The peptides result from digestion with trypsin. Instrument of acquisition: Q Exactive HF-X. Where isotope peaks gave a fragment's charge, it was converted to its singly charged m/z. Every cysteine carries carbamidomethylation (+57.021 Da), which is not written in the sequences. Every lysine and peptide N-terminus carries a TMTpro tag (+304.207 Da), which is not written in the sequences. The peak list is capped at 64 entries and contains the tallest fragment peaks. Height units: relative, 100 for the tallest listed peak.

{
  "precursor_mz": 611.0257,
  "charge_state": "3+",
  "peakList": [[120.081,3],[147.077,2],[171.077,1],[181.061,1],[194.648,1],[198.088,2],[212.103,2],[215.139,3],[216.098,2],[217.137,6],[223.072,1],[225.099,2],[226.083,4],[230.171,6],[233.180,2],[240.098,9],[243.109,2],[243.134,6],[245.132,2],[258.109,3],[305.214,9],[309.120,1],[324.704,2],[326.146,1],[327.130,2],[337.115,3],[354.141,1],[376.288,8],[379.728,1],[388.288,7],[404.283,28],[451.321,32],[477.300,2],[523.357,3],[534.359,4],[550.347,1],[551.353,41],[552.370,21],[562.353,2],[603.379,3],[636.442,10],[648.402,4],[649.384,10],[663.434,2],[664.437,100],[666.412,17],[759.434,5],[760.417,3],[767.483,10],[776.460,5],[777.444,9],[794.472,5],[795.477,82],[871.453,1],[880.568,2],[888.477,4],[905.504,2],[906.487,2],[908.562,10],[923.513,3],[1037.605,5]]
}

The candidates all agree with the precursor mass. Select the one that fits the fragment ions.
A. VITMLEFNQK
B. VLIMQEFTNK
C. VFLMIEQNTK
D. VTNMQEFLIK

The answer is C. Matches among the b and y ions: 2 for A, 3 for B, 11 for C and 3 for D.

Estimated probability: 99%
Explained peaks:
451.321  y(1)
552.370  y(2)
666.412  y(3)
794.472  y(4)
923.513  y(5)
404.283  b(1)
551.353  b(2)
664.437  b(3)
795.477  b(4)
908.562  b(5)
1037.605  b(6)
534.359  y(2)-H2O
648.402  y(3)-H2O
649.384  y(3)-NH3
324.704  y(3)-H2O²⁺
776.460  y(4)-H2O
777.444  y(4)-NH3
905.504  y(5)-H2O
906.487  y(5)-NH3
376.288  a(1)
523.357  a(2)
636.442  a(3)
767.483  a(4)
880.568  a(5)
198.088  int(NT-H2O)
215.139  int(IE-CO)
216.098  int(NT)
217.137  int(LM-CO)
240.098  int(EQ-H2O)
243.109  int(QN)
243.134  int(IE)
245.132  int(LM)
258.109  int(EQ)
120.081  immonium F
305.214  whole tag